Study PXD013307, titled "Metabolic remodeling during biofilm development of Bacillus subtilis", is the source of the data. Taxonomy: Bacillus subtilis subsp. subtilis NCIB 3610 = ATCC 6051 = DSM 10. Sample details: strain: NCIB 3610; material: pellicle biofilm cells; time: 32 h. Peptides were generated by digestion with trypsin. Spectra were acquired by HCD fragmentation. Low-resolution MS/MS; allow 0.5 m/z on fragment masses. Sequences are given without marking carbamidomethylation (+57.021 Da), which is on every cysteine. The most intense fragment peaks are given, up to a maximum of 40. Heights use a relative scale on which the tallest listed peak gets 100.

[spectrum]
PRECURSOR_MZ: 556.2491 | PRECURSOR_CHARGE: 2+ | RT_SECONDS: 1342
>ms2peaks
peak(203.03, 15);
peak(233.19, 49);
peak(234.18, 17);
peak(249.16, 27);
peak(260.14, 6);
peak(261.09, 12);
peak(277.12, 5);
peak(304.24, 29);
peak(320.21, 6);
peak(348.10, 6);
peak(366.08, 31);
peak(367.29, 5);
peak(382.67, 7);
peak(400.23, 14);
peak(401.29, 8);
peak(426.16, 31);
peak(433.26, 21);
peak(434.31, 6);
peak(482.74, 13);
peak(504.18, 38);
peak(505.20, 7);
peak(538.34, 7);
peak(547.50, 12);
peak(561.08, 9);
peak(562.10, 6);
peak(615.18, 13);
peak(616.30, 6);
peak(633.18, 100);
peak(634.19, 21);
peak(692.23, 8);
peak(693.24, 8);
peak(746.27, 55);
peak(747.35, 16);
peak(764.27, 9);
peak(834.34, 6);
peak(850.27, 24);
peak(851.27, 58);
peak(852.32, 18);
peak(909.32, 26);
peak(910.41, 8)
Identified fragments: 304.24 -> y2 +ER; 433.26 -> y3 +E; 504.18 -> y4 +A; 633.18 -> y5 +E; 746.27 -> y6 +I; 909.32 -> y7 +Y; 203.03 -> b2 +SD; 366.08 -> b3 +Y; 615.18 -> y5-H2O; 348.10 -> b3-H2O; 547.50 -> precursor-H2O++; 434.31 -> y3 13C; 505.20 -> y4 13C; 634.19 -> y5 13C; 747.35 -> y6 13C; 910.41 -> y7 13C
Possible identities:
- SDYIEAEER (prob. 99%)
Modified residues: none; Molecular formula: C46H70N12O20; Monoisotopic mass: 1110.4829 Da; Species: Bacillus subtilis